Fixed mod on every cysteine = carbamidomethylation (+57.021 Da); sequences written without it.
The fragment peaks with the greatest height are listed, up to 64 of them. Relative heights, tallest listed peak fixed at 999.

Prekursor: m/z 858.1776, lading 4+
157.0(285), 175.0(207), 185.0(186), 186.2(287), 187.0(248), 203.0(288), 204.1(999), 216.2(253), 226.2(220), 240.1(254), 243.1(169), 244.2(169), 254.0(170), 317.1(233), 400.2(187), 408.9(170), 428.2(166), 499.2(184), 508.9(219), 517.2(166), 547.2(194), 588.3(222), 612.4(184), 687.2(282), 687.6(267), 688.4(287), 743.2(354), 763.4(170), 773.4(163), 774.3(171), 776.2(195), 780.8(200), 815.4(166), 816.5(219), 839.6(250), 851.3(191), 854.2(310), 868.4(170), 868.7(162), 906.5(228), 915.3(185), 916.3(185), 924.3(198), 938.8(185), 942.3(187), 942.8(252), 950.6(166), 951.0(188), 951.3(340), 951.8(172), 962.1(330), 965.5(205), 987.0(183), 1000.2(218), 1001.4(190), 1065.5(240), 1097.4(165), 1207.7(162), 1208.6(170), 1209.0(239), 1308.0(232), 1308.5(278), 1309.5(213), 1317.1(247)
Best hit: SDTNEWNKNDDRLLQAVENGDAEKVASLLGK
Confidence in the match: high
Runners-up: none
Modifications: none; Chemical formula: C144H233N43O54; Calculated monoisotopic mass: 3428.6808 Da; Mass error: +0.1 ppm; Explained intensity: 35%; Protein: Ankycorbin (RAI14, Q9P0K7); Location: 11-41; Order not shown by the fragments: S1-D2, T3-E5, W6-D10, D11-L14, Q15-A16, V17-E23, S27-L28, G30-K31
Peaks accounted for: 175.0 (a2) | 185.0 (b2-H2O) | 186.2 (y2-H2O) | 203.0 (b2) | 204.1 (y2) | 317.1 (y3) | 517.2 (y5) | 547.2 (b5) | 588.3 (y6) | 687.2 (y7) | 743.2 (y21^3) | 815.4 (y8) | 851.3 (b14^2) | 906.5 (b15-H2O^2) | 915.3 (b15^2 or b24^3) | 951.3 (b16^2) | 962.1 (y26^3) | 1308.5 (b23^2)

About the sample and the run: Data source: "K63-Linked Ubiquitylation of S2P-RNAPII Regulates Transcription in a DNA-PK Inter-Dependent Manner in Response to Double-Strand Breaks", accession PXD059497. The biological material was derived from Homo sapiens. The proteins were cleaved with trypsin. MS instrument: Orbitrap Fusion Lumos | fragmentation: HCD. The fragment scans are low resolution (about ±0.5 m/z).